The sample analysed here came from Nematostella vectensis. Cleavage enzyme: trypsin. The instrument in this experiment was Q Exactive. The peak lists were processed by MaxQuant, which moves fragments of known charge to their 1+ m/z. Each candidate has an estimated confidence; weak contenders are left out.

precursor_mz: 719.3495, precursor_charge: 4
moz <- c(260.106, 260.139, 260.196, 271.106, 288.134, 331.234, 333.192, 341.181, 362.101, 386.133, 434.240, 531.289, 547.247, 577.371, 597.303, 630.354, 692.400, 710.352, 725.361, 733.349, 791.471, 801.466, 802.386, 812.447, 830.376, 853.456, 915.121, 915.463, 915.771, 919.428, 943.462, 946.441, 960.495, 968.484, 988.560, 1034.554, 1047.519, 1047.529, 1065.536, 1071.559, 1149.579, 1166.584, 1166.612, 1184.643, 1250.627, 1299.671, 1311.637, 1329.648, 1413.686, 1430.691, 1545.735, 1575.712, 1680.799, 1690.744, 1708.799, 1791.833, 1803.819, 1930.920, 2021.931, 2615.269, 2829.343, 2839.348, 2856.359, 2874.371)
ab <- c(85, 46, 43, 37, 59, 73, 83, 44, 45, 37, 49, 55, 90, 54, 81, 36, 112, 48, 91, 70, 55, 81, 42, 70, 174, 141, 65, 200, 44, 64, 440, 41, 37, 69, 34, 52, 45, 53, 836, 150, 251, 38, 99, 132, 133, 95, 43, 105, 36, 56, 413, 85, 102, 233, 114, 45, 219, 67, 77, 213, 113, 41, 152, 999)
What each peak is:
y2+ +WK: 333.192
y3+ +T: 434.240
y4+ +Y: 597.303
y5+ +Q: 725.361
y6+ +K: 853.456
y7+ +D: 968.484
y8+ +P: 1065.536
y9+ +T: 1166.584
y10+ +Y: 1329.648
y12+ +MD: 1575.712
y13+ +D: 1690.744
y14+ +I: 1803.819
y20+: 2615.269
y21+++ +Q: 915.121
b2+ +MQ: 260.106
b4+ +MR: 547.247
b6+ +PW: 830.376
b7+ +L: 943.462
b8+ +K: 1071.559
b9+ +I: 1184.643
b10+ +D: 1299.671
b12+ +MD: 1545.735
b13+ +Y: 1708.799
b16+ +TPD: 2021.931
y8-H2O+: 1047.529
y10-H2O+: 1311.637
b11-NH3+: 1413.686
b14-H2O+: 1791.833
a6+: 802.386
a7+: 915.463
a13+: 1680.799
precursor+: 2874.371
TW-CO internal: 260.139
TW internal: 288.134
PDK internal: 341.181
DMD internal: 362.101
PDKQYT internal: 733.349
Peptide call: MQMRPWLKIDMDYTPDKQYTWK
Conf.: 0.99
Alternatives: none close
Chemical formula: C131H196N32O35S3 | Theoretical neutral mass: 2873.3703 Da | Precursor error: -0.5 ppm | Backbone bonds with an ion: 17 of 21 | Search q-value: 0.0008 | Protein's organism: Nematostella vectensis